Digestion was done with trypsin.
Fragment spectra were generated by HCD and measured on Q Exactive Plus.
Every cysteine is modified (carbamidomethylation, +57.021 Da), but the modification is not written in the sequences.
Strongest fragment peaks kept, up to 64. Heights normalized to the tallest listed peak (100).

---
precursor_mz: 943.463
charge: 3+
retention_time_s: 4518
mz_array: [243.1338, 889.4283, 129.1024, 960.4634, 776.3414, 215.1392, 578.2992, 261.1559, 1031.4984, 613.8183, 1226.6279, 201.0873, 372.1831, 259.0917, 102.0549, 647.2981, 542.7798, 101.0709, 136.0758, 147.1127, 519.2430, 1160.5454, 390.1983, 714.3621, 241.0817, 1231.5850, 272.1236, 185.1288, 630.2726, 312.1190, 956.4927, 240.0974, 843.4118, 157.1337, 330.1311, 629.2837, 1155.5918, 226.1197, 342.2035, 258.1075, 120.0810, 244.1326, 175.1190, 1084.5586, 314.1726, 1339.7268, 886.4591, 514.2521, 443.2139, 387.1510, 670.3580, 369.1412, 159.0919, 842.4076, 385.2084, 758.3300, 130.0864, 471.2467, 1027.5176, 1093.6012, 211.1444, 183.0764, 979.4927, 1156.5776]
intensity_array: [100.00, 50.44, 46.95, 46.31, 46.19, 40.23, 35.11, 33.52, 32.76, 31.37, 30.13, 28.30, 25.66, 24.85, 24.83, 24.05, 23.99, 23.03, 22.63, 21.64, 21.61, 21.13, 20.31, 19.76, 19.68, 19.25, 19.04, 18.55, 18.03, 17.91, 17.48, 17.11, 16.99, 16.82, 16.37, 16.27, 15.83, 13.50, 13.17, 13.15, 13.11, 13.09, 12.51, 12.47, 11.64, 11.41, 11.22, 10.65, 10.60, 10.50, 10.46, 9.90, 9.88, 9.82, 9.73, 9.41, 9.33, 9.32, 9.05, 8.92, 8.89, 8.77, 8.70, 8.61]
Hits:
* LEAEK(me)D(me)ELQAALEEAEAALEQEENK (possible)
* LEAEKD(me)E(me)LQAALEEAEAALEQEENK (unlikely)
* LEAE(me)KD(me)ELQAALEEAEAALEQEENK (unlikely)
Too few site-determining ions to place the modification firmly.
Precursor neutral mass: 2827.367 Da
Ion assignments, taking the likeliest candidate: 243.1338 (b2); 889.4283 (y7); 129.1024 (y1-H2O); 960.4634 (y8); 776.3414 (y6); 215.1392 (a2); 578.2992 (b10(2+)); 261.1559 (y2); 1031.4984 (y9); 613.8183 (b11(2+)); 1226.6279 (b11); 201.0873 (int(EA)); 372.1831 (y3-H2O); 259.0917 (int(D(me)E)); 102.0549 (imm E); 647.2981 (y5); 542.7798 (b9(2+)); 101.0709 (imm Q); 147.1127 (y1); 519.2430 (y4); 1160.5454 (y10); 390.1983 (y3); 714.3621 (b6); 241.0817 (int(D(me)E-H2O)); 1231.5850 (y11); 272.1236 (int(AEA)); 185.1288 (int(AL)); 630.2726 (y5-NH3); 312.1190 (int(EAE-H2O)); 956.4927 (b8); 240.0974 (int(EQ-H2O)); 843.4118 (b7); 157.1337 (int(AL-CO)); 330.1311 (int(EAE)); 629.2837 (y5-H2O); 1155.5918 (b10); 258.1075 (int(EQ)); 244.1326 (y2-NH3); 1084.5586 (b9); 314.1726 (b3); 443.2139 (b4); 387.1510 (int(EQE)); 670.3580 (b12(2+)); 369.1412 (int(EQE-H2O)); 385.2084 (int(AALE)); 758.3300 (y6-H2O); 130.0864 (y1-NH3); 183.0764 (int(EA-H2O))